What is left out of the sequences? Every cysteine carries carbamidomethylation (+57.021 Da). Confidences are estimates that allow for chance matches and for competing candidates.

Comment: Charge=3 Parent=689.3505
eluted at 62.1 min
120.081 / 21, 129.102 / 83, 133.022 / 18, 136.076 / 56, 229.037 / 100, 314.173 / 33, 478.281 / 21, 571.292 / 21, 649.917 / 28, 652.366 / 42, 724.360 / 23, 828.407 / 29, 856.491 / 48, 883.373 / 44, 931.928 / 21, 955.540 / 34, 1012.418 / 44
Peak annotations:
y8 883.373
y9 +E 1012.418
b7 856.491
b8^2 +V 478.281
F immonium 120.081
Candidate: KTIRDLEVVEGSAARFDC
Confidence: uncertain
Measured neutral mass: 2065.030 Da

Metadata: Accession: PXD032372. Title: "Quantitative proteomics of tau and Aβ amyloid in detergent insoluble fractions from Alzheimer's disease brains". Source organism: Homo sapiens. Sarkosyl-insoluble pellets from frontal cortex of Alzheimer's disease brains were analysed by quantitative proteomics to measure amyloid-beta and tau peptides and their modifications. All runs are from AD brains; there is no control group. Sample details: material: frontal cortex; clinical group: Alzheimer's disease. The proteins had been digested by Lys-N. The spectra come from Orbitrap Eclipse, and fragmentation was by HCD.